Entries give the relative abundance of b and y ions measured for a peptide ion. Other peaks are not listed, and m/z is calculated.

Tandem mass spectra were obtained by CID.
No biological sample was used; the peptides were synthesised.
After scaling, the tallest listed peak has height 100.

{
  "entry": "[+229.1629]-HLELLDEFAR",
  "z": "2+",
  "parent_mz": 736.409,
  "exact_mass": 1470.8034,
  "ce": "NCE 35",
  "peakList": [[367.229,25,"b1"],[375.693,1,"y6^2"],[393.224,20,"y3"],[418.266,2,"b5^2"],[475.779,16,"b6^2"],[480.313,17,"b2"],[522.267,96,"y4"],[540.300,14,"b7^2"],[553.298,1,"y9^2"],[609.356,37,"b3"],[613.835,4,"b8^2"],[637.294,16,"y5"],[649.353,4,"b9^2"],[750.378,11,"y6"],[835.524,19,"b5"],[863.462,34,"y7"],[950.551,100,"b6"],[992.505,31,"y8"],[1079.593,24,"b7"],[1105.589,44,"y9"],[1226.662,6,"b8"],[1297.699,13,"b9"]]
}

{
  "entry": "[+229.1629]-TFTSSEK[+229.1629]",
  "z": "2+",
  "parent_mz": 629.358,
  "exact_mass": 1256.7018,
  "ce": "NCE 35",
  "peakList": [[331.218,47,"b1"],[376.276,77,"y1"],[478.286,38,"b2"],[505.318,19,"y2"],[579.334,42,"b3"],[592.350,36,"y3"],[666.366,17,"b4"],[679.382,68,"y4"],[753.398,17,"b5"],[780.430,77,"y5"],[882.441,58,"b6"],[927.498,100,"y6"]]
}

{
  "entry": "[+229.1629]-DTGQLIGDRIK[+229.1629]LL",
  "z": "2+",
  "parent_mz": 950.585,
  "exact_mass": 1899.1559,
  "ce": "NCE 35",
  "peakList": [[345.197,5,"b1"],[446.245,2,"b2"],[503.266,3,"b3"],[578.884,1,"y8^2"],[593.325,3,"b9^2"],[602.444,5,"y3"],[631.325,11,"b4"],[635.426,1,"y9^2"],[649.867,3,"b10^2"],[699.456,7,"y10^2"],[715.528,6,"y4"],[727.966,7,"y11^2"],[744.409,11,"b5"],[778.490,100,"y12^2"],[828.496,25,"b11^2"],[857.493,15,"b6"],[871.629,64,"y5"],[885.038,40,"b12^2"],[914.514,5,"b7"],[986.656,1,"y6"],[1029.541,39,"b8"],[1043.677,14,"y7"],[1156.761,8,"y8"],[1185.642,4,"b9"],[1269.846,4,"y9"],[1298.727,3,"b10"],[1397.904,2,"y10"],[1454.926,3,"y11"],[1555.973,6,"y12"]]
}

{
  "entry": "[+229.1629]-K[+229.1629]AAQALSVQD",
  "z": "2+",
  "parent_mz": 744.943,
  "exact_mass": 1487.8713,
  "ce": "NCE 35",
  "peakList": [[262.103,4,"y2"],[361.172,1,"y3"],[464.803,33,"b5^2"],[521.345,56,"b6^2"],[561.288,1,"y5"],[564.861,54,"b7^2"],[587.428,6,"b1"],[614.395,23,"b8^2"],[658.465,3,"b2"],[678.424,100,"b9^2"],[729.502,6,"b3"],[857.561,9,"b4"],[928.598,11,"b5"],[1041.682,17,"b6"],[1128.714,10,"b7"],[1227.782,11,"b8"]]
}

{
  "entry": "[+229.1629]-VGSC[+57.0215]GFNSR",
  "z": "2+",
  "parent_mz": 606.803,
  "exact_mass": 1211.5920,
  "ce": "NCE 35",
  "peakList": [[175.119,12,"y1"],[262.151,8,"y2"],[290.646,2,"y5^2"],[329.239,35,"b1"],[370.661,1,"y6^2"],[376.194,30,"y3"],[386.260,16,"b2"],[414.177,3,"y7^2"],[442.688,3,"y8^2"],[473.292,29,"b3"],[523.262,10,"y4"],[580.284,33,"y5"],[633.323,19,"b4"],[690.344,35,"b5"],[740.314,16,"y6"],[827.346,14,"y7"],[837.413,55,"b6"],[884.368,100,"y8"],[951.456,40,"b7"],[1038.488,38,"b8"]]
}

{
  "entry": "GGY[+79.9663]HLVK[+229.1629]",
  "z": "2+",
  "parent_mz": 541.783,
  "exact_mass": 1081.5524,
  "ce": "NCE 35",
  "peakList": [[248.073,1,"b4^2"],[354.149,3,"b6^2"],[358.080,6,"b3"],[363.247,30,"y4^2"],[376.276,83,"y1"],[475.344,100,"y2"],[484.762,12,"y5^2"],[495.139,27,"b4"],[513.273,4,"y6^2"],[588.428,43,"y3"],[608.223,59,"b5"],[707.291,50,"b6"],[725.487,8,"y4"]]
}

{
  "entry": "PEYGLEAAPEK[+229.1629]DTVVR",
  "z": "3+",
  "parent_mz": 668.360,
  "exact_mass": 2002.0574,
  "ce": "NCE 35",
  "peakList": [[227.103,8,"b2"],[390.166,5,"b3"],[447.187,2,"b4"],[473.798,6,"y6^2"],[474.303,8,"y4"],[538.319,1,"y7^2"],[560.271,7,"b5"],[586.845,46,"y8^2"],[589.330,6,"y5"],[622.364,26,"y9^2"],[657.883,26,"y10^2"],[689.314,6,"b6"],[707.874,5,"b11^2"],[722.404,48,"y11^2"],[760.351,4,"b7"],[765.388,5,"b12^2"],[778.946,16,"y12^2"],[807.457,41,"y13^2"],[815.912,2,"b13^2"],[831.388,5,"b8"],[865.446,1,"b14^2"],[888.988,100,"y14^2"],[914.980,2,"b15^2"],[953.510,13,"y15^2"]]
}

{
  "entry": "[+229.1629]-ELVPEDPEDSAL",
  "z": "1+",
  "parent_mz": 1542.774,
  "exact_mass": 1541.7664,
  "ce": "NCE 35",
  "peakList": [[472.297,10,"b2"],[571.365,33,"b3"],[631.293,3,"y6"],[668.418,1,"b4"],[797.461,6,"b5"],[912.488,100,"b6"],[972.416,21,"y9"],[1071.484,3,"y10"],[1138.583,4,"b8"],[1184.568,1,"y11"],[1253.610,32,"b9"],[1340.642,4,"b10"],[1411.679,9,"b11"]]
}